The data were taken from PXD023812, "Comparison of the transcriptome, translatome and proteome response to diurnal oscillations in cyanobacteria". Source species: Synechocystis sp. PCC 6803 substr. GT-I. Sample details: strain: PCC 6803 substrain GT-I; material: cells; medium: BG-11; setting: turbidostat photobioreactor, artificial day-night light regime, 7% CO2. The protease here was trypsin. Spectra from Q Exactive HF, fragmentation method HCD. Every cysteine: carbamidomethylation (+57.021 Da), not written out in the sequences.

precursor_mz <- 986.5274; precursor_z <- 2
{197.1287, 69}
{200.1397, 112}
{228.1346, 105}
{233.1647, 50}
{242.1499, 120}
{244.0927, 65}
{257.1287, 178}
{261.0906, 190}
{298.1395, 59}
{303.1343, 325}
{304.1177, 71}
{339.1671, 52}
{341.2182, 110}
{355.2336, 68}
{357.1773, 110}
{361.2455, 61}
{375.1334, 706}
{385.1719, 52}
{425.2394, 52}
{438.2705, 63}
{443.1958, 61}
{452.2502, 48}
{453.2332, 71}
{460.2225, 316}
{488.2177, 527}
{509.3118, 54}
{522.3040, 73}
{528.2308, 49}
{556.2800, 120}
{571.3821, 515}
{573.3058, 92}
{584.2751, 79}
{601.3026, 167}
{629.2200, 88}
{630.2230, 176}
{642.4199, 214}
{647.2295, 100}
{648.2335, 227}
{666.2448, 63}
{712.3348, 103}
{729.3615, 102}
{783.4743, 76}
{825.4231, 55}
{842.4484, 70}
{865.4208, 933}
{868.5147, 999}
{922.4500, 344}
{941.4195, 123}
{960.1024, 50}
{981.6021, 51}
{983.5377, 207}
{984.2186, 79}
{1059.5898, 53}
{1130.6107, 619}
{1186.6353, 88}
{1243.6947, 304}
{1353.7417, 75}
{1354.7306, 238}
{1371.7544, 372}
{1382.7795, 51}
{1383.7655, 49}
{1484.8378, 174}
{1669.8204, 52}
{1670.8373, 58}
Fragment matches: y3 at 361.2455, y5 at 571.3821, y6 at 642.4199, y8 at 868.5147, y9 at 983.5377, y10 at 1130.6107, y11 at 1243.6947, y12 at 1371.7544, y13 at 1484.8378, b2 at 261.0906, b3 at 375.1334, b4 at 488.2177, b5 at 601.3026, b6 at 729.3615, b7 at 842.4484, y12-H2O at 1353.7417, y12-NH3 at 1354.7306, b5-NH3 at 584.2751, b6-NH3 at 712.3348, b7-NH3 at 825.4231, a4 at 460.2225, a5 at 573.3058, NL-CO internal at 200.1397, NL internal at 228.1346, IQ internal at 242.1499, EN internal at 244.0927, PEA internal at 298.1395, ENL-H2O internal at 339.1671, NLI internal at 341.2182, LIQ internal at 355.2336, ENL internal at 357.1773
Candidates:
1. MENLIQIFDPEAPLTIK [almost certain, 99%]
Modifications: none
Formula: C90H146N20O27S
Theoretical neutral mass: 1971.0387 Da
Share of listed intensity explained: 64%
Bond coverage: 11 of 16
Peptide ends: one end was not made by the enzyme
Stretches of unproven order: M1-E2, P10-E11, P13-L14, T15-K17